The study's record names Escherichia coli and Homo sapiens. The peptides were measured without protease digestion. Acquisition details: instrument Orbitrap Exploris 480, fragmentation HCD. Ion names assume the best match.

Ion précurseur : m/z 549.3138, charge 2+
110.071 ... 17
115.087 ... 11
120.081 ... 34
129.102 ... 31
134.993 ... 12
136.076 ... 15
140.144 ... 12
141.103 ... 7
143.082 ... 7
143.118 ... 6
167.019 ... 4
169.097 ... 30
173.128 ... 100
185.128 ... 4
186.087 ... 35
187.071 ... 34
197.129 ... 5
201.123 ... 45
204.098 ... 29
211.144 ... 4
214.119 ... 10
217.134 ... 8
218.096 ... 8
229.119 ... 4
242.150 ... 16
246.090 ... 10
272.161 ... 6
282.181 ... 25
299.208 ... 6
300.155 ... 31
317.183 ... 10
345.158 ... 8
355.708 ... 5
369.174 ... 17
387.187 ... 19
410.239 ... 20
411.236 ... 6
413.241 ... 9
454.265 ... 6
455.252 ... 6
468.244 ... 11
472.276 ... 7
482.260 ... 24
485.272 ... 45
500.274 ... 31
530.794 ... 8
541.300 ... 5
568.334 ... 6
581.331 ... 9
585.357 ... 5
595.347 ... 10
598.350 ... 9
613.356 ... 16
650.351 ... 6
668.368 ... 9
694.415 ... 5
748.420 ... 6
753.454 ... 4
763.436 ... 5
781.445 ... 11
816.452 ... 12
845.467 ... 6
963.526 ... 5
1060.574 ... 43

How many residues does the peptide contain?
Length: 11 residues.

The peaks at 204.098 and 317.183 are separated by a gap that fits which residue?
The spacing comes out at 113.085. That corresponds to leucine or isoleucine (L/I), residue mass 113.084.

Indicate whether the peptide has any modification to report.
None to report.

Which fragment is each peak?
{"a(2)": 173.128, "y(5)": 485.272, "b(2)": 201.123, "y(2)-H2O": 186.087, "y(2)-NH3": 187.071, "y(3)-NH3": 300.155, "b(5)": 500.274, "internal PA": 169.097, "y(2)": 204.098, "internal LPA": 282.181, "b(5)-H2O": 482.260, "internal PALQ": 410.239, "b(4)": 387.187, "b(4)-H2O": 369.174, "b(6)": 613.356, "internal LQ": 242.150, "y(5)-NH3": 468.244, "b(8)": 781.445, "b(6)-H2O": 595.347, "y(3)": 317.183, "y(6)-NH3": 581.331, "internal IADL": 413.241, "internal PA-CO": 141.103, "a(5)": 472.276, "b(3)": 272.161, "y(7)-NH3": 694.415, "a(6)": 585.357, "b(8)-H2O": 763.436, "a(8)": 753.454, "internal DL": 229.119, "internal IA": 185.128, "internal LP": 211.144}

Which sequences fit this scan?
SIADLLPALQG
ID confidence: confident, 99%

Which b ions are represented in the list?
b2, b3, b4, b5, b6 and b8.

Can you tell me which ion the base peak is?
m/z 173.128: a(2), the first 2 residues (SI), charge 1+, minus CO.

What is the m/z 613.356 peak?
Peak m/z 613.356 -> b(6): the first 6 residues (SIADLL), charge 1+.